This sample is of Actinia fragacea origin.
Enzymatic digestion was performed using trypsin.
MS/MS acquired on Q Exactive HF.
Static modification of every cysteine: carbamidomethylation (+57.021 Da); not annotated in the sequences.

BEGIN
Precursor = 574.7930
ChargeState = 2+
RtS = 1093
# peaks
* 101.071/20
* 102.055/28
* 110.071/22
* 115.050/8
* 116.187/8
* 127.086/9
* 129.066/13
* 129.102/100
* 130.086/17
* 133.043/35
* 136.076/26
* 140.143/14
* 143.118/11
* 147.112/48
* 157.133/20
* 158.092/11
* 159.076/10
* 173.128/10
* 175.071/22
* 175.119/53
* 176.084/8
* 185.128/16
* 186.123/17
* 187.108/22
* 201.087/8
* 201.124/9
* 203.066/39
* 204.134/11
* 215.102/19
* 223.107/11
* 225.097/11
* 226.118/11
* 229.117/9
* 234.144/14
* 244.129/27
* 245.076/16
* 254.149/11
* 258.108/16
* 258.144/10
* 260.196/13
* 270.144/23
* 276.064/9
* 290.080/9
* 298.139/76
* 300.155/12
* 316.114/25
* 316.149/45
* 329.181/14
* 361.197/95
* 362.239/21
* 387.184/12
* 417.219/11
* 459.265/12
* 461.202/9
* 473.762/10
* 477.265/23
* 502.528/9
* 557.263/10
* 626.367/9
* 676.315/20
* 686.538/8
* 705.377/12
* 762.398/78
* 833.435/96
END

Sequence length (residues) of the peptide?
Residue count: 11.

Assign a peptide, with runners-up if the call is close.
DSLAGEVDKSK
Certainty: 0.99

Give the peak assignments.
102.055 [immonium E]; 129.102 [y1-18]; 130.086 [y1-17]; 147.112 [y1]; 175.071 [a2]; 203.066 [b2]; 234.144 [y2]; 258.108 [internal AGE]; 298.139 [b3-18]; 316.149 [b3]; 329.181 [internal SLAG]; 362.239 [y3]; 387.184 [b4]; 417.219 [y8^2+]; 473.762 [y9^2+]; 477.265 [y4]; 705.377 [y6]; 762.398 [y7]; 833.435 [y8]